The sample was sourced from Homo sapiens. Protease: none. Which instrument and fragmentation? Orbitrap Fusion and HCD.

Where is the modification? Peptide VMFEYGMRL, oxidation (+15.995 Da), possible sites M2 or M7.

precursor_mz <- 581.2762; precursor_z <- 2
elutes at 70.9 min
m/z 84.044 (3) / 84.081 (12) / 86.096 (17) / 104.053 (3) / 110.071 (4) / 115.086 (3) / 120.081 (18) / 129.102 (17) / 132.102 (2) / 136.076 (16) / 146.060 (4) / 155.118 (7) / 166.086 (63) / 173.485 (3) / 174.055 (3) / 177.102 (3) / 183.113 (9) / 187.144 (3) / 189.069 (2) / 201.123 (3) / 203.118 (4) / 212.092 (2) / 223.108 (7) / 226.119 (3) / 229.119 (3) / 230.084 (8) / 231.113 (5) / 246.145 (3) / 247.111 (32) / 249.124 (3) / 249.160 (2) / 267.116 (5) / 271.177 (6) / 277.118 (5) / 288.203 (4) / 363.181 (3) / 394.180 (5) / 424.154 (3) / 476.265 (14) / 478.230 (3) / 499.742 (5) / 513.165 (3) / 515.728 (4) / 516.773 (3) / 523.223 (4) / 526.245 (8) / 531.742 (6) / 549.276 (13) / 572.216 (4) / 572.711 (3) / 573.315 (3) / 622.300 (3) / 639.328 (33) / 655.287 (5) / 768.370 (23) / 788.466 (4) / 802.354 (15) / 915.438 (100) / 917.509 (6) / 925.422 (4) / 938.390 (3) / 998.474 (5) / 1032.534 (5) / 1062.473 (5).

It is M2, and not M7, that fits b2 at 247.111, y5 at 639.328 and y7 at 915.438. Site: M2. Peptide: VM(ox)FEYGMRL.

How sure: 99%
Annotated peaks:
m/z 84.044: imm E-H2O
m/z 86.096: imm L/I
m/z 104.053: imm M
m/z 120.081: imm F
m/z 132.102: y1
m/z 136.076: imm Y
m/z 183.113: b2-CH4SO
m/z 189.069: int(GM)
m/z 247.111: b2
m/z 249.124: int(FE-CO)
m/z 271.177: y2-NH3
m/z 277.118: int(FE)
m/z 288.203: y2
m/z 394.180: b3
m/z 424.154: int(M(ox)FE)
m/z 476.265: y4
m/z 499.742: y8-CH4SO++
m/z 515.728: b8++
m/z 523.223: b4
m/z 531.742: y8++
m/z 549.276: precursor-CH4SO++
m/z 622.300: y5-NH3
m/z 639.328: y5
m/z 768.370: y6
m/z 915.438: y7
m/z 998.474: y8-CH4SO
m/z 1062.473: y8